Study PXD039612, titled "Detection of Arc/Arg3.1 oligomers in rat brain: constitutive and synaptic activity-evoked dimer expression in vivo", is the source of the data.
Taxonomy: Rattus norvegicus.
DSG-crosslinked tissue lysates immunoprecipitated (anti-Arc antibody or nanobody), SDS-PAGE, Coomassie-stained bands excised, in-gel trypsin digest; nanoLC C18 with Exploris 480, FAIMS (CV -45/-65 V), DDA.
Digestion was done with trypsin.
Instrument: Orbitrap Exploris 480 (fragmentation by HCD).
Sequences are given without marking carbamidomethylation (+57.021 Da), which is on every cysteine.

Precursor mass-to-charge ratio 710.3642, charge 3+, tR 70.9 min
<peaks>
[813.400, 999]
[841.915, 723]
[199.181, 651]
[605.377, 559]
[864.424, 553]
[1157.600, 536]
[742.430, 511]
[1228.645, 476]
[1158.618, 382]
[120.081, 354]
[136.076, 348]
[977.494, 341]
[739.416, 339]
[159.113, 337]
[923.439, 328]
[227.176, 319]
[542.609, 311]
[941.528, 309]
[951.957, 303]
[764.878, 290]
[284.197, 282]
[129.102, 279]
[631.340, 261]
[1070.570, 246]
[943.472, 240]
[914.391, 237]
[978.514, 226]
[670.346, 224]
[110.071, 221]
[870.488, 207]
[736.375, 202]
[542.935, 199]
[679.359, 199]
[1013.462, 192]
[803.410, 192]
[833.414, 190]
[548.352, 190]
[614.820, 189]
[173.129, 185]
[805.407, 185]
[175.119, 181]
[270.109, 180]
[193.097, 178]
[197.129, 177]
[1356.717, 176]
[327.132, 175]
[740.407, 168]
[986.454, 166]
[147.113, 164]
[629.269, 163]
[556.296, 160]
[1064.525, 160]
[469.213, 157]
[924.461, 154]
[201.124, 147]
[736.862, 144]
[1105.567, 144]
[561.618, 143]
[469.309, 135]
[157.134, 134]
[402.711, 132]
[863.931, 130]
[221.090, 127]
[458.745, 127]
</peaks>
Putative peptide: LLGYGPGDQASEAQHGFLLR
Conf.: 99%
Chemical formula: C95H145N27O29; Intensity explained: 57%; Bond coverage: 16 of 19; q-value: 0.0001; Protein: UMP-CMP kinase 2, mitochondrial (Cmpk2, D3ZC63); Protein's organism: Rattus norvegicus; Measured neutral mass: 2128.071 Da; Order not fixed by the main ion series: F17-L19
Fragment ions:
mz,ion
813.400,y(15)^2
841.915,y(16)^2
199.181,a(2)
605.377,y(5)
1157.600,y(10)
742.430,y(6)
1228.645,y(11)
120.081,immonium F
136.076,immonium Y
923.439,y(17)^2
227.176,b(2)
941.528,y(8)
951.957,y(18)^2
764.878,y(14)^2
284.197,b(3)
1070.570,y(9)
670.346,y(12)-NH3^2
110.071,immonium H
870.488,y(7)
736.375,y(13)^2
833.414,y(16)-NH3^2
548.352,y(4)
614.820,y(11)^2
175.119,y(1)
270.109,int. PGD
193.097,int. GY-CO
1356.717,y(12)
327.132,int. GPGD
221.090,int. GY